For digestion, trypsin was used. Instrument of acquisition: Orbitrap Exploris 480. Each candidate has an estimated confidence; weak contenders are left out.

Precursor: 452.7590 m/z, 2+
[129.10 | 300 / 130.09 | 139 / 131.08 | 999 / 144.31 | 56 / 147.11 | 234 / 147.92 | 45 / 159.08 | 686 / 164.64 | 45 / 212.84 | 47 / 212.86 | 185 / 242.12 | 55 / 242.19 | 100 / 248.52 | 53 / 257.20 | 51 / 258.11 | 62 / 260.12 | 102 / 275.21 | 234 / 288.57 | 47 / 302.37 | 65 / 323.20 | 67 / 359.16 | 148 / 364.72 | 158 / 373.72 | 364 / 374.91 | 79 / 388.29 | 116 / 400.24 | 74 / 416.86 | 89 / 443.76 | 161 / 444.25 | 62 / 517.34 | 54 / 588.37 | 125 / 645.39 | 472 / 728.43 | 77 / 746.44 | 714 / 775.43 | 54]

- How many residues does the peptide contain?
  9 residues.

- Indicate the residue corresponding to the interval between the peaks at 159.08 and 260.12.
  They sit 101.04 apart, and that matches threonine (T) (residue mass 101.05).

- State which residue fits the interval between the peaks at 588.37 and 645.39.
  A difference of 57.02 is observed; it matches glycine (G), residue mass 57.02.

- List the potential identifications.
  SATGAEIKK (very high, 99%)

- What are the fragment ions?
  y1-H2O at 129.10 | y1-NH3 at 130.09 | a2 at 131.08 | y1 at 147.11 | b2 at 159.08 | b3-H2O at 242.12 | IK internal at 242.19 | y2-H2O at 257.20 | GAE internal at 258.11 | b3 at 260.12 | y2 at 275.21 | y6++ at 323.20 | TGAE internal at 359.16 | y7-H2O++ at 364.72 | y7++ at 373.72 | y3 at 388.29 | y8-H2O++ at 400.24 | precursor-H2O++ at 443.76 | precursor-NH3++ at 444.25 | y4 at 517.34 | y5 at 588.37 | y6 at 645.39 | y7-H2O at 728.43 | y7 at 746.44